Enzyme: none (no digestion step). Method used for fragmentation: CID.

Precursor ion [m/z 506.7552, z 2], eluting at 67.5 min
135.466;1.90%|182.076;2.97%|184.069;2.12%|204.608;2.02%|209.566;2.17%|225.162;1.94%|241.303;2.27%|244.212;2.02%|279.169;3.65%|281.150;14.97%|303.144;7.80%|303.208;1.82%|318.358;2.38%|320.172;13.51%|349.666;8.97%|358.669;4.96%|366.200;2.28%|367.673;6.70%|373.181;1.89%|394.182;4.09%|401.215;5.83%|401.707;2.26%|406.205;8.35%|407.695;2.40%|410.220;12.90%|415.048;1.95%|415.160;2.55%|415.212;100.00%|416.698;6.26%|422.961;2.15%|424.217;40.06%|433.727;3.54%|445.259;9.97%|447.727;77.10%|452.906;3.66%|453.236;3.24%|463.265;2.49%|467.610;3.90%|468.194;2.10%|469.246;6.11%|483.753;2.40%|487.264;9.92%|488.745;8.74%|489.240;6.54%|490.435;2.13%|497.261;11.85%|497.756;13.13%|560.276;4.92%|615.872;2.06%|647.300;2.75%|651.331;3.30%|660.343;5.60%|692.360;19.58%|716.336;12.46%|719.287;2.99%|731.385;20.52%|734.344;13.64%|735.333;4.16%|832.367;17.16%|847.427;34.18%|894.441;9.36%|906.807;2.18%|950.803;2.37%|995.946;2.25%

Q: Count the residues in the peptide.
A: Residues: 10.

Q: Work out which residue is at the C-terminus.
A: F (phenylalanine).

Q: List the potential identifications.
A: RSASSASSLF
ID confidence: secure
Close rivals: n/a

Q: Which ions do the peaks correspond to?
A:
ion	m/z
y2	279.169
y3	366.200
y4	453.236
b5	489.240
b6	560.276
b7	647.300
b8	734.344
b8²⁺	367.673
b9	847.427
b9²⁺	424.217
b8-H2O	716.336
b8-H2O²⁺	358.669
b9-H2O²⁺	415.212
parent-H2O²⁺	497.756